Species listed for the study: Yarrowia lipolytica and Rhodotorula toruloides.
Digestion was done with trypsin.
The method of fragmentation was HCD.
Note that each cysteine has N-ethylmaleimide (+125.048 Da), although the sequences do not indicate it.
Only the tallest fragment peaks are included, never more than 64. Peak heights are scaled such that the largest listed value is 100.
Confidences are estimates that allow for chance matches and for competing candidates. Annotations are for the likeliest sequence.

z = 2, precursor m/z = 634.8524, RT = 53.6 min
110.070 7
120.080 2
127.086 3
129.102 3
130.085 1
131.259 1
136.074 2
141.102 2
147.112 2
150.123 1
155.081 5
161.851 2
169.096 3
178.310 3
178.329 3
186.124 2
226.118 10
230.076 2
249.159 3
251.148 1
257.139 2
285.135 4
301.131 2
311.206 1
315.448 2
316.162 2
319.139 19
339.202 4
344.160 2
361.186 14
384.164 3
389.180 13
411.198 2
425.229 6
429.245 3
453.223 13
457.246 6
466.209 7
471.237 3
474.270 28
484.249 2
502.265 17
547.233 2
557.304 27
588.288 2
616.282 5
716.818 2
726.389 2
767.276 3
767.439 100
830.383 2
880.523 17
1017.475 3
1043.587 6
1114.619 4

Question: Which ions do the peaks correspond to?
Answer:
| m/z | ion |
|---|---|
| 147.11 | y1 +K |
| 557.30 | y6 |
| 767.44 | y8 +PI |
| 880.52 | y9 +I |
| 1043.59 | y10 +Y |
| 1114.62 | y11 +A |
| 155.08 | b2 +GP |
| 226.12 | b3 +A |
| 389.18 | b4 +Y |
| 502.27 | b5 +I |
| 129.10 | y1-H2O |
| 130.09 | y1-NH3 |
| 484.25 | b5-H2O |
| 127.09 | a2 |
| 361.19 | a4 |
| 474.27 | a5 |
| 141.10 | internal-PA-CO |
| 169.10 | internal-PA |
| 411.20 | internal-PANGA |
| 136.07 | imm Y |

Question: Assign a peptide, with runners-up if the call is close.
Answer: GPAYIPIPANGAK
Posterior probability: 0.99